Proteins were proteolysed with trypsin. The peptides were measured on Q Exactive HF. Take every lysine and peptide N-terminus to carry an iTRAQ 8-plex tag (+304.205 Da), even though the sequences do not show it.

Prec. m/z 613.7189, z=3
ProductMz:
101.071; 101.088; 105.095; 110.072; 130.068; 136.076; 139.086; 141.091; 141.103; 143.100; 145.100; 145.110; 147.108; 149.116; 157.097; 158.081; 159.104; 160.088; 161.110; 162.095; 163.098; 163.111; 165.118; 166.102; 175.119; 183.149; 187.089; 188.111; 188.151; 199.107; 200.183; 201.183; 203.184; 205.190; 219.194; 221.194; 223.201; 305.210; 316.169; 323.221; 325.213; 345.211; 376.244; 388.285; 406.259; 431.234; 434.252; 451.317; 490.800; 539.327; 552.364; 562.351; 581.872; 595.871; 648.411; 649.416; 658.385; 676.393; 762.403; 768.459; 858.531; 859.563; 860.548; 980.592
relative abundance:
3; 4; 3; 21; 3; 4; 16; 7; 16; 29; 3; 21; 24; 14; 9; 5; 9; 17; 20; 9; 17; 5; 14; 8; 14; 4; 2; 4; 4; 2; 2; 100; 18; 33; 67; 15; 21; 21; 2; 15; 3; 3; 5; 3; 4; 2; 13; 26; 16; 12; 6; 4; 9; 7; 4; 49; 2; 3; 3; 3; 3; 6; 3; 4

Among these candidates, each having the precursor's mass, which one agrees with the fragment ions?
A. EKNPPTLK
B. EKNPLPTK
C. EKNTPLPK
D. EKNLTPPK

Option B.

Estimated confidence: confident, 99%
Explained peaks: 305.210: cleaved tag; 325.213: y3(2+); 406.259: a1; 434.252: b1; 451.317: y1; 490.800: b3(2+); 539.327: b4(2+); 552.364: y2; 595.871: b5(2+); 649.416: y3; 859.563: y5; 980.592: b3